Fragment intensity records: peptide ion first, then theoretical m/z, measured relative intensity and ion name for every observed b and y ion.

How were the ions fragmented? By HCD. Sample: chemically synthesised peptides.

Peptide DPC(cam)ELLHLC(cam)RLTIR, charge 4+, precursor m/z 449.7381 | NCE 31
175.119 20 <y1>,
213.087 9 <b2>,
288.203 4 <y2>,
356.875 47 <y8 3+>,
373.118 5 <b3>,
389.251 4 <y3>,
394.569 26 <y9 3+>,
409.737 23 <y6 2+>,
432.264 11 <y10 3+>,
466.279 91 <y7 2+>,
475.278 22 <y11 3+>,
502.160 4 <b4>,
528.622 59 <y12 3+>,
534.808 100 <y8 2+>,
560.973 18 <y13 3+>,
591.350 50 <y9 2+>,
647.892 51 <y10 2+>,
712.414 24 <y11 2+>,
792.429 15 <y12 2+>

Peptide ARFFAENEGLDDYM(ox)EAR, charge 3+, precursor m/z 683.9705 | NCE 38
175.119 59 <y1>,
228.146 29 <b2>,
246.156 83 <y2>,
297.163 3 <b5 2+>,
343.152 5 <y5 2+>,
361.685 1 <b6 2+>,
375.199 39 <y3>,
418.706 3 <b7 2+>,
483.227 8 <b8 2+>,
522.234 15 <y4>,
522.282 33 <b4>,
593.319 71 <b5>,
685.297 34 <y5>,
722.362 100 <b6>,
800.324 30 <y6>,
836.405 78 <b7>,
915.351 44 <y7>,
965.448 34 <b8>,
1022.469 92 <b9>,
1028.435 5 <y8>,
1085.457 9 <y9>,
1135.553 2 <b10>,
1214.499 1 <y10>,
1250.580 3 <b11>,
1365.607 5 <b12>

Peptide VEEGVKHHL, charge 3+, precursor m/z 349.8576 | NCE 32
132.102 9 <y1>,
229.118 10 <b2>,
267.661 4 <y4 2+>,
269.161 100 <y2>,
317.195 3 <y5 2+>,
321.676 14 <b6 2+>,
345.706 16 <y6 2+>,
406.220 38 <y3>,
410.227 6 <y7 2+>,
415.182 3 <b4>,
474.749 4 <y8 2+>,
534.315 26 <y4>,
633.383 3 <y5>,
642.346 4 <b6>,
690.405 20 <y6>,
819.447 2 <y7>

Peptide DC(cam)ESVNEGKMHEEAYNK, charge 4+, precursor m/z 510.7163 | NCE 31
147.113 21 <y1>,
261.156 19 <y2>,
276.065 51 <b2>,
405.107 11 <b3>,
424.219 6 <y3>,
445.704 15 <y7 2+>,
445.871 3 <y11 3+>,
483.886 30 <y12 3+>,
492.139 10 <b4>,
495.256 15 <y4>,
516.909 18 <y13 3+>,
545.919 74 <y14 3+>,
588.933 41 <y15 3+>,
603.782 63 <y10 2+>,
624.299 19 <y5>,
642.277 4 <y16 3+>,
668.304 28 <y11 2+>,
725.325 100 <y12 2+>,
753.341 23 <y6>,
774.859 22 <y13 2+>,
818.375 13 <y14 2+>,
890.400 14 <y7>,
1021.441 6 <y8>

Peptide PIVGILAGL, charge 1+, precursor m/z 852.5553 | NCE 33
132.102 1 <y1>,
189.123 3 <y2>,
211.144 49 <b2>,
260.160 4 <y3>,
310.213 31 <b3>,
367.234 100 <b4>,
373.245 4 <y4>,
480.318 56 <b5>,
486.329 1 <y5>,
543.350 1 <y6>,
593.402 17 <b6>,
642.419 2 <y7>,
664.439 6 <b7>,
721.461 2 <b8>,
755.503 1 <y8>

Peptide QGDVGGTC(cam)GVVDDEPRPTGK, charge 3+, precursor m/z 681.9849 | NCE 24
147.113 1 <y1>,
186.087 3 <b2>,
301.114 8 <b3>,
328.198 6 <y6 2+>,
392.719 5 <y7 2+>,
400.183 7 <b4>,
402.235 1 <y4>,
450.233 3 <y8 2+>,
457.204 2 <b5>,
507.746 5 <y9 2+>,
557.280 9 <y10 2+>,
558.336 1 <y5>,
606.815 2 <y11 2+>,
615.273 1 <b7>,
635.325 11 <y12 2+>,
655.389 8 <y6>,
715.341 14 <y13 2+>,
765.865 11 <y14 2+>,
775.304 1 <b8>,
784.431 3 <y7>,
794.375 29 <y15 2+>,
822.886 100 <y16 2+>,
832.325 2 <b9>,
872.420 12 <y17 2+>,
899.458 4 <y8>,
929.934 9 <y18 2+>,
931.394 1 <b10>,
958.444 9 <y19 2+>,
1014.485 7 <y9>,
1113.553 7 <y10>,
1269.643 1 <y12>

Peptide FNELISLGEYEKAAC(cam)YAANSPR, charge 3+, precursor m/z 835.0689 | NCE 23
175.119 1 <y1>,
262.119 15 <b2>,
272.172 2 <y2>,
359.204 2 <y3>,
389.696 1 <y7 2+>,
391.161 18 <b3>,
469.711 2 <y8 2+>,
473.247 3 <y4>,
504.245 22 <b4>,
544.284 8 <y5>,
604.796 3 <y11 2+>,
615.321 8 <y6>,
617.329 12 <b5>,
669.317 4 <y12 2+>,
704.361 4 <b6>,
747.877 2 <b13 2+>,
750.849 6 <y13 2+>,
778.384 9 <y7>,
783.396 3 <b14 2+>,
815.370 7 <y14 2+>,
817.445 6 <b7>,
843.881 57 <y15 2+>,
863.411 2 <b15 2+>,
874.467 1 <b8>,
900.423 17 <y16 2+>,
938.415 12 <y8>,
943.939 100 <y17 2+>,
944.943 31 <b16 2+>,
1000.481 51 <y18 2+>,
1003.509 1 <b9>,
1009.452 4 <y9>,
1015.980 1 <b18 2+>,
1057.023 22 <y19 2+>,
1080.489 5 <y10>,
1116.518 1 <b20 2+>,
1121.544 19 <y20 2+>,
1166.573 1 <b10>,
1178.566 3 <y21 2+>,
1295.615 1 <b11>,
1565.785 1 <b14>

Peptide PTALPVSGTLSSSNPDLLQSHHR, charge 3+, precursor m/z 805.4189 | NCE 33
175.119 32 <y1>,
199.108 29 <b2>,
270.145 100 <b3>,
312.178 16 <y2>,
383.229 28 <b4>,
445.751 7 <y7 2+>,
449.237 12 <y3>,
480.282 3 <b5>,
536.269 17 <y4>,
551.791 17 <y9 2+>,
579.350 5 <b6>,
664.327 19 <y5>,
739.361 9 <y13 2+>,
777.411 20 <y6>,
795.903 7 <y14 2+>,
824.451 5 <b9>,
874.937 7 <y16 2+>,
890.495 20 <y7>,
918.453 18 <y17 2+>,
967.988 6 <y18 2+>,
1005.522 4 <y8>,
1016.514 69 <y19 2+>,
1102.575 45 <y9>,
1108.575 4 <y21 2+>,
1216.618 8 <y10>,
1303.650 10 <y11>,
1390.682 9 <y12>,
1477.714 19 <y13>,
1590.798 5 <y14>

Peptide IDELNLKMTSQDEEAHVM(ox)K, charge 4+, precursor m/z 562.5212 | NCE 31
147.113 28 <y1>,
229.118 100 <b2>,
265.641 12 <y4 2+>,
294.148 63 <y2>,
301.160 22 <y5 2+>,
358.161 58 <b3>,
365.681 6 <y6 2+>,
393.217 48 <y3>,
430.203 16 <y7 2+>,
487.716 20 <y8 2+>,
530.276 54 <y4>,
551.745 14 <y9 2+>,
585.288 36 <b5>,
592.947 14 <y15 3+>,
595.261 29 <y10 2+>,
601.313 55 <y5>,
630.641 46 <y16 3+>,
645.785 20 <y11 2+>,
673.656 43 <y17 3+>,
700.991 5 <b18 3+>,
711.305 29 <y12 2+>,
711.998 98 <y18 3+>,
730.355 59 <y6>,
775.353 61 <y13 2+>,
823.883 5 <b14 2+>,
831.895 32 <y14 2+>,
859.398 33 <y7>,
859.401 33 <b15 2+>,
888.916 59 <y15 2+>,
945.458 48 <y16 2+>,
974.425 64 <y8>,
1102.483 6 <y9>,
1189.515 14 <y10>,
1290.563 14 <y11>

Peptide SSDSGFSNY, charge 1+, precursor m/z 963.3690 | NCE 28
175.071 10 <b2>,
182.081 6 <y1>,
290.098 21 <b3>,
296.124 45 <y2>,
377.130 30 <b4>,
383.156 41 <y3>,
434.152 52 <b5>,
530.225 26 <y4>,
581.220 100 <b6>,
587.246 12 <y5>,
668.252 36 <b7>,
674.278 20 <y6>,
782.295 22 <b8>,
789.305 8 <y7>

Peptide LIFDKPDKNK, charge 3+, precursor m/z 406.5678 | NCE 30
147.113 46 <y1>,
227.175 20 <b2>,
261.156 16 <y2>,
365.216 34 <y6 2+>,
422.730 13 <y7 2+>,
496.264 100 <y8 2+>,
552.806 46 <y9 2+>,
601.330 74 <y5>,
729.425 18 <y6>,
844.452 20 <y7>

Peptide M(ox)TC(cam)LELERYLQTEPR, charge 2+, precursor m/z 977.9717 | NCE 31
175.119 10 <y1>,
249.090 3 <b2>,
272.172 100 <y2>,
401.214 3 <y3>,
409.121 4 <b3>,
502.262 3 <y4>,
522.205 3 <b4>,
531.788 12 <y8 2+>,
630.321 5 <y5>,
652.852 15 <y10 2+>,
743.405 4 <y6>,
853.930 6 <y13 2+>,
904.454 8 <y14 2+>,
906.468 9 <y7>,
1683.772 23 <b13>

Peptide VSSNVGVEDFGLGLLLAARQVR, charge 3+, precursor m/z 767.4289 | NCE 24
175.119 1 <y1>,
187.108 4 <b2>,
388.183 12 <b4>,
487.251 17 <b5>,
544.273 2 <b6>,
548.851 1 <y10 2+>,
633.904 2 <y12 2+>,
643.341 3 <b7>,
707.438 4 <y13 2+>,
764.952 7 <y14 2+>,
829.473 36 <y15 2+>,
879.007 12 <y16 2+>,
907.518 100 <y17 2+>,
957.052 11 <y18 2+>,
1014.073 5 <y19 2+>,
1057.589 9 <y20 2+>,
1101.105 5 <y21 2+>